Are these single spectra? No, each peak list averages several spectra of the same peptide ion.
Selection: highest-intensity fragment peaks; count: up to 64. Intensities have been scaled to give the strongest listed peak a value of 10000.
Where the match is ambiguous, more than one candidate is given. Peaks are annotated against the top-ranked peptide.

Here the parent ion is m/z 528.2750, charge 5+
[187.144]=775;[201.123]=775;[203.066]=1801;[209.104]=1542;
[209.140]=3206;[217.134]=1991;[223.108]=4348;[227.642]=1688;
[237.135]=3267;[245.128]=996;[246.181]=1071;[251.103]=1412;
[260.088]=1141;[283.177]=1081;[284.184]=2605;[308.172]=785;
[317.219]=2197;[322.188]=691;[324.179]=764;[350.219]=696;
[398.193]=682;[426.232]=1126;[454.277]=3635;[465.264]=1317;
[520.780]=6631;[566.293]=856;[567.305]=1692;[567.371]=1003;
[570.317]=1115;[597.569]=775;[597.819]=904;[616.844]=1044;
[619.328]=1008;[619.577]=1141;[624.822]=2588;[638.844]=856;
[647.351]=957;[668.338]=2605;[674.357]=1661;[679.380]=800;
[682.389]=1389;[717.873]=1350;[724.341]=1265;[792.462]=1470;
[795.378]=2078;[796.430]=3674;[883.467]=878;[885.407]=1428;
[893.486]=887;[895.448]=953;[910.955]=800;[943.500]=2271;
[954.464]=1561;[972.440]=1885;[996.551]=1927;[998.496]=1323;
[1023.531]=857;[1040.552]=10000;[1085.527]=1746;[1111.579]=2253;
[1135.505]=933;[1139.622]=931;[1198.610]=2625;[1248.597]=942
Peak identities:
  246.181 y2
  317.219 y3
  454.277 y4
  227.642 y4++
  284.184 y5++
  682.389 y6
  796.430 y7
  943.500 y8
  1040.552 y9
  520.780 y9++
  1139.622 y10
  570.317 y10++
  638.844 y11++
  426.232 y11+++
  893.486 y16++
  251.103 b2
  1135.505 b11
  1248.597 b12
  1023.531 y9-NH3
  223.108 a2
  203.066 internal-SD
  209.104 internal-HA
  209.140 internal-HV-CO
  217.134 internal-PF-CO
  237.135 internal-HV
  245.128 internal-PF
  260.088 internal-SDG
  283.177 internal-GPK
  308.172 internal-HAV
  322.188 internal-LHA
  350.219 internal-IHV
  647.351 internal-PADIIH
  724.341 internal-PFNDLH
Proposed sequence: YSDGFGPKPADIIHVPFNDLHAVK
Reliability: firm, 99%
Chemical formula: C123H181N31O34
Protein match: Acetylornithine/succinyldiaminopimelate aminotransferase (argD, P18335)
Species: Escherichia coli

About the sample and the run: The specimen is from Escherichia coli. The fragmentation method was HCD.